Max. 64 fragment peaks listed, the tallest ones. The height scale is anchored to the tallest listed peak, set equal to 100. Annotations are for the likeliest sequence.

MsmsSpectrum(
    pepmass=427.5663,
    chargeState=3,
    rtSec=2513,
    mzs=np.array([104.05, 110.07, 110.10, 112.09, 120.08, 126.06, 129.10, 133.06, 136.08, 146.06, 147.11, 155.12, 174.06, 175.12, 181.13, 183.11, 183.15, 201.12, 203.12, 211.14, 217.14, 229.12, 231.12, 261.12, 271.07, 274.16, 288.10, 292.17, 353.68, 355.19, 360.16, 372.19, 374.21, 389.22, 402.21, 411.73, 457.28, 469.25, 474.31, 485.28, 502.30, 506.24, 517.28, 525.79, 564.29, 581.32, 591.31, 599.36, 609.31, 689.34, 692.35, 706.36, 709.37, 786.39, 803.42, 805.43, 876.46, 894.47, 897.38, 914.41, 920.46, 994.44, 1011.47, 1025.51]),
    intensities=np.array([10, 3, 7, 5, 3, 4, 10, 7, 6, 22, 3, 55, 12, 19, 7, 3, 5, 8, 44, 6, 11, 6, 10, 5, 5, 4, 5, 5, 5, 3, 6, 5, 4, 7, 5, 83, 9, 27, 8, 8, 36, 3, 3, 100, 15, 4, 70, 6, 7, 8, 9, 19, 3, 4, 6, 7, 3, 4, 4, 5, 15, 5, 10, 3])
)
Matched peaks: 175.12 [y_1] | 581.32 [y_4] | 709.37 [y_5] | 355.19 [y_5++] | 411.73 [y_6++] | 469.25 [y_7++] | 525.79 [y_8++] | 591.31 [y_9++] | 231.12 [b_2] | 564.29 [y_4-NH3] | 692.35 [y_5-NH3] | 805.43 [y_6-NH3] | 920.46 [y_7-NH3] | 517.28 [y_8-NH3++] | 203.12 [a_2] | 201.12 [int. LD-CO] | 229.12 [int. LD] | 360.16 [int. MLD] | 104.05 [imm(M)] | 112.09 [imm(R-NH3)] | 136.08 [imm(Y)]
Hits: {"VMLDLQSYRR": "confident"}
Mods: none | Bond coverage: 7 of 9 | Residues the ladder does not order: S7-R9

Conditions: The biological material was derived from Homo sapiens. Conditions of this sample: strain: HEK293; material: cells; fraction: 03. Proteins were cut into peptides with trypsin. Fragmentation mode: HCD.